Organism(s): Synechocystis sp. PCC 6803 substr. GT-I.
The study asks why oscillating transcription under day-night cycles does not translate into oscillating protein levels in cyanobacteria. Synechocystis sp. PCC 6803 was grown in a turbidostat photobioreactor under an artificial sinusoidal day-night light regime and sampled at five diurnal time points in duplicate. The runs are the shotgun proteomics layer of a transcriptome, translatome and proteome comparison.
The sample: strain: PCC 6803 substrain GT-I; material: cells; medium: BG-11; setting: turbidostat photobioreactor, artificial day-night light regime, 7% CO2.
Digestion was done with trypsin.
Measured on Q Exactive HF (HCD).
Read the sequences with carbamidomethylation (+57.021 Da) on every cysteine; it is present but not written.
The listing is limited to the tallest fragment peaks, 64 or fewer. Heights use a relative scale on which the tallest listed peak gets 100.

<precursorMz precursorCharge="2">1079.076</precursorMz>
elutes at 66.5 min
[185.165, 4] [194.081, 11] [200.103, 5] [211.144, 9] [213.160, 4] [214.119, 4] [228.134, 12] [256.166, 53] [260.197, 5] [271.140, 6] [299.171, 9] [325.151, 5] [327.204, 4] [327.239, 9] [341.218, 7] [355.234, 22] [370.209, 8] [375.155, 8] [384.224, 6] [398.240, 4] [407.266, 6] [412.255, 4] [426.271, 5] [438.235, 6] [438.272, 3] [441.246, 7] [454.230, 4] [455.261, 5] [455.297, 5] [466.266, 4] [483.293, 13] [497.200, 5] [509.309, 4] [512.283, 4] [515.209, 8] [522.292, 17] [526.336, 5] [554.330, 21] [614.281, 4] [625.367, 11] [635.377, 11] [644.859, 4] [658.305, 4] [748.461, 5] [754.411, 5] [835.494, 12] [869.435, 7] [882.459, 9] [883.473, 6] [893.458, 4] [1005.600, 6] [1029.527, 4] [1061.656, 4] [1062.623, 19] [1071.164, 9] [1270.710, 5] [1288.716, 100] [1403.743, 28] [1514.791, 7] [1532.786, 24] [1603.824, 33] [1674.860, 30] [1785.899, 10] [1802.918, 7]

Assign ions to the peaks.
internal IV-CO	185.165
internal QA	200.103
internal IV	213.160
internal VQ	228.134
b3	256.166
y2	260.197
internal QAA	271.140
internal VQA	299.171
a4	327.239
internal IVQ	341.218
b4	355.234
internal VQAA	370.209
y3	407.266
internal AIVQ	412.255
internal PEGGL	454.230
a5	455.297
b5-NH3	466.266
b5	483.293
y4	522.292
a6	526.336
b6	554.330
b7	625.367
y5	635.377
y12^2+	644.859
y6	748.461
b8	754.411
y7	835.494
b9	869.435
y17-NH3^2+	893.458
y9	1005.600
y10	1062.623
y12-H2O	1270.710
y12	1288.716
y13	1403.743
y14	1532.786
y15	1603.824
y16	1674.860
y17-NH3	1785.899
y17	1802.918

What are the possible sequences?
AAIVQAAEDPEGGLSLIN[+0.9840]FIK
Posterior probability: 99%

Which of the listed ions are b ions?
b3, b4, b5, b6, b7, b8 and b9.

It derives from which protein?
Slr1506 protein (slr1506, P73946), residues 175 to 195.